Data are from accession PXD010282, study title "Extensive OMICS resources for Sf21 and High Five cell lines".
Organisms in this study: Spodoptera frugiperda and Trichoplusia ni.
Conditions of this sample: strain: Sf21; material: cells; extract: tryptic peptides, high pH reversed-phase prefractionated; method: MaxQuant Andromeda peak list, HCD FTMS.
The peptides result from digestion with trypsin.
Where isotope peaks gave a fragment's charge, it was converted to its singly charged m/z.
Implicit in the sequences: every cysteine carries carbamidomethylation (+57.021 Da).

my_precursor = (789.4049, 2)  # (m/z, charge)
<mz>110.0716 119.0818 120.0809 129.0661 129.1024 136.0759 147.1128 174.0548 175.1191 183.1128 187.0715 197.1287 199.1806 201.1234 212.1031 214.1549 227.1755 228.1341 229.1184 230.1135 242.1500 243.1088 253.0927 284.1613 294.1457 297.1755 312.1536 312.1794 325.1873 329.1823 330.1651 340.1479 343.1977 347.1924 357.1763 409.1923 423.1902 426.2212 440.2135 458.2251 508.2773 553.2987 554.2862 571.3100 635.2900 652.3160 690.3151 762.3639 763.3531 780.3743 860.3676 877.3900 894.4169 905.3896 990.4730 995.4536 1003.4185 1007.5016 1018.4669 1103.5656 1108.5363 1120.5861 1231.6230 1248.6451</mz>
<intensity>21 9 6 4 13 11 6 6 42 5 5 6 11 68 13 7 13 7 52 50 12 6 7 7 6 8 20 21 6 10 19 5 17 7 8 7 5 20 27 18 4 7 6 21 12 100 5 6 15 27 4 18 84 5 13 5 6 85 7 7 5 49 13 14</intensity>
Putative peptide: DLTQLLNQPENHR (confidence 0.99)
Molecular formula: C66H108N22O23 | Calculated mass: 1576.7958 Da | Intensity explained: 84% | Bonds covered: 10 of 12 | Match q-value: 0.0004 | Stretches of unproven order: D1-L2, P9-E10
Ion assignments:
ion	m/z
y1+ +R	175.1191
y2+ +H	312.1794
y3+ +N	426.2212
y5+ +PE	652.3160
y6+ +Q	780.3743
y7+ +N	894.4169
y8+ +L	1007.5016
y9+ +L	1120.5861
y10+ +Q	1248.6451
b2+ +DL	229.1184
b3+ +T	330.1651
b4+ +Q	458.2251
b5+ +L	571.3100
y3-NH3+	409.1923
y5-NH3+	635.2900
y6-H2O+	762.3639
y6-NH3+	763.3531
y7-NH3+	877.3900
y8-NH3+	990.4730
y9-NH3+	1103.5656
y10-NH3+	1231.6230
b3-H2O+	312.1536
b4-H2O+	440.2135
b5-H2O+	553.2987
b5-NH3+	554.2862
a2+	201.1234
int(LL-CO)	199.1806
int(TQ-H2O)	212.1031
int(QL-CO)	214.1549
int(LL)	227.1755
int(LN)	228.1341
int(TQ)	230.1135
int(QL)	242.1500
int(NQ)	243.1088
int(LTQ-H2O)	325.1873
int(LTQ)	343.1977
immonium H	110.0716